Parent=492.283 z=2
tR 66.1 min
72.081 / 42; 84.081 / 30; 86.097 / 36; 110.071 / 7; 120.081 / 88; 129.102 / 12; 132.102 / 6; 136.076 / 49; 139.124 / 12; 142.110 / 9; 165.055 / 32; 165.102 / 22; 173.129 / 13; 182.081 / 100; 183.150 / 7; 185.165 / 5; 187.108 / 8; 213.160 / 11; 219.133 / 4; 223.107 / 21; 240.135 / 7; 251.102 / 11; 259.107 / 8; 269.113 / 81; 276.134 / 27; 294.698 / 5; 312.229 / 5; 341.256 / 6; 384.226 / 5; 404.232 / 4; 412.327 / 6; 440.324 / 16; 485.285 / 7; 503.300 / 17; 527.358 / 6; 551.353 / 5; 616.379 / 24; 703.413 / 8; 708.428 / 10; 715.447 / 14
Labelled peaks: y1 at 182.081 | imm F at 120.081 | y2 at 269.113 | imm Y at 136.076 | imm V at 72.081 | imm L/I at 86.097 | imm K-NH3 at 84.081 | b2 at 276.134 | b5 at 616.379 | b4 at 503.300 | int. KVLV at 440.324 | b6 at 715.447 | y2-H2O at 251.102 | int. VL at 213.160 | y6 at 708.428 | b2-NH3 at 259.107 | int. VS at 187.108 | b4-H2O at 485.285 | int. KVL at 341.256 | int. VLV at 312.229 | int. VL-CO at 185.165 | b3 at 404.232
Assignment: FQKVLVSY (0.99)
Modifications: none
Formula: C48H74N10O12
Calculated mass: 982.5488 Da
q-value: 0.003
Protein match: Membrane-associated transporter protein (SLC45A2, Q9UMX9)
Protein positions: 387-394
Precursor neutral mass: 982.551 Da

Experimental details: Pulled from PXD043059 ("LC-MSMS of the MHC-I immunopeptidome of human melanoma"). Species: Homo sapiens. Experimental condition: extract: MHC class I immunoprecipitated peptides. The peptides went into the measurement without being digested by a protease. Instrument for these spectra: orbitrap.